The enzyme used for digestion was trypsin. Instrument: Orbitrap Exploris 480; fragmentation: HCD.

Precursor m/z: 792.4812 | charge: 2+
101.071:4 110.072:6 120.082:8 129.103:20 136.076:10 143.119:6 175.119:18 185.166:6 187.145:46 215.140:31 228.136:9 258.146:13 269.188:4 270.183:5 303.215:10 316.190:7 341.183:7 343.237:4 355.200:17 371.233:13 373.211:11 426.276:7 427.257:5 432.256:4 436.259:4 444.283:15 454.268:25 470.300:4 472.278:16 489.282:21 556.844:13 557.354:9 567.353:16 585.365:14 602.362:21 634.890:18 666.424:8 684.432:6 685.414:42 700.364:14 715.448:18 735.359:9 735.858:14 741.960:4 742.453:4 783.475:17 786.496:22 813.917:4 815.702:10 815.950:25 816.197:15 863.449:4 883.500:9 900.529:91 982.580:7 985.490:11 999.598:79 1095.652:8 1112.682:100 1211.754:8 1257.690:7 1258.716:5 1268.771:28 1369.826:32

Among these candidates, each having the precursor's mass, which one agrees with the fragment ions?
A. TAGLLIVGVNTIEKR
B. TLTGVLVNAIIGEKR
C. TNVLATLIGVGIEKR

Answer B: TLTGVLVNAIIGEKR.

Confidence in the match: secure, 99%
Marked peaks: 1112.68 is y10; 900.53 is y8; 999.60 is y9; 187.15 is a2; 685.41 is y13 2+; 1369.83 is y13; 215.14 is b2; 1268.77 is y12; 454.27 is b5-H2O; 602.36 is y5; 489.28 is y4; 715.45 is y6; 634.89 is y12 2+; 175.12 is y1; 355.20 is b4-H2O; 783.48 is p-H2O 2+; 567.35 is b6-H2O; 472.28 is b5; 444.28 is a5; 585.37 is b6; 258.15 is int EK; 556.84 is y10 2+; 371.23 is int LTGV; 373.21 is b4; 303.22 is y2; 883.50 is y8-NH3; 1211.75 is y11; 1095.65 is y10-NH3; 666.42 is b7-H2O; 316.19 is b3; 426.28 is int VLVN; 684.43 is b7; 270.18 is int GVL; 432.26 is y3; 741.96 is y14 2+